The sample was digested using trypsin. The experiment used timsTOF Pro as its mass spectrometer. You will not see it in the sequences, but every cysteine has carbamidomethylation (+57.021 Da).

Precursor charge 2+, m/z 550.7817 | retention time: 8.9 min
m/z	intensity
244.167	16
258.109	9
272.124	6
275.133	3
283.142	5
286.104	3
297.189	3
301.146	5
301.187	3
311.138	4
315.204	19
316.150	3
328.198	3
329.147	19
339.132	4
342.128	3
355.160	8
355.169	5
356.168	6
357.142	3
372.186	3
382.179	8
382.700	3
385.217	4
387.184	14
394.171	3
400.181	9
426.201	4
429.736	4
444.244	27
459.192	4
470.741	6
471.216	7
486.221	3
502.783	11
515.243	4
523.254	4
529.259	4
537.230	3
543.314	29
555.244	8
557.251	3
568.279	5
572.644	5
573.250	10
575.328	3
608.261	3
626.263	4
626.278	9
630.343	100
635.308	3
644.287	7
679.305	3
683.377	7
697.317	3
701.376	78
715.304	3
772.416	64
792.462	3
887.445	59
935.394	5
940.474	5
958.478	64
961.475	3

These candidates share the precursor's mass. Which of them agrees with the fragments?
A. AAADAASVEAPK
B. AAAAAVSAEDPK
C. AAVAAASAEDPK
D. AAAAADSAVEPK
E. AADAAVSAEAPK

(A)
b and y ions matched: 12 for A, 3 for B, 2 for C, 6 for D and 9 for E.

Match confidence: 0.99
Fragment ions: 630.343: y(6), 701.376: y(7), 772.416: y(8), 958.478: y(10), 887.445: y(9), 543.314: y(5), 444.244: y(4), 315.204: y(3), 329.147: b(4), 244.167: y(2), 387.184: int ASVE, 258.109: int AAD, 400.181: b(5), 382.179: b(5)-18, 683.377: y(7)-18, 471.216: b(6), 470.741: y(10)-18(2+), 940.474: y(10)-18, 311.138: b(4)-18, 372.186: a(5), 297.189: y(3)-18, 316.150: int SVE